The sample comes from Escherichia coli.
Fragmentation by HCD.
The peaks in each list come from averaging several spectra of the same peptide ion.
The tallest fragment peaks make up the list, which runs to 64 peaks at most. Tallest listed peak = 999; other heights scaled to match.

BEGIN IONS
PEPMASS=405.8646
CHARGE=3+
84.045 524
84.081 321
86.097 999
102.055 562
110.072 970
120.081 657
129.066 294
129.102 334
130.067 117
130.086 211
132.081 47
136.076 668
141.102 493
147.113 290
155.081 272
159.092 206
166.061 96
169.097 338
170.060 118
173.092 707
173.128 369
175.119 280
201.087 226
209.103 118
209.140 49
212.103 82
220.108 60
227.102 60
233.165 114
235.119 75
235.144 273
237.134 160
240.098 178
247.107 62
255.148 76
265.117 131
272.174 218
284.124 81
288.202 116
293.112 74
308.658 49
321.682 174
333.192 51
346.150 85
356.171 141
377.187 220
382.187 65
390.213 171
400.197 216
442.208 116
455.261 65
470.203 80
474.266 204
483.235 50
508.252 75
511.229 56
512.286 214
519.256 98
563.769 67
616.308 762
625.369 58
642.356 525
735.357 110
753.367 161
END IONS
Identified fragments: y1 +K 147.113, y2 +W 333.192, y3 +G 390.213, y4 +E 519.256, y5 +P 616.308, y5^2 308.658, y6 +H 753.367, y6^2 377.187, y8^2 +YV 508.252, y9^3 +E 382.187, b2 +AE 201.087, y1-18 129.102, y1-17 130.086, y6-18 735.357, y9-18^2 563.769, a2 173.092, PEG internal 284.124, YVH internal 400.197, PEGW internal 470.203, imm E-18 84.045, imm K-17 84.081, imm E 102.055, imm H 110.072, imm Y 136.076, imm W 159.092
First choice: AEYVHPEGWK, probability 99%
Modifications: none
Formula: C57H78N14O16
Share of listed intensity explained: 49%
Backbone bonds with an ion: 8 of 9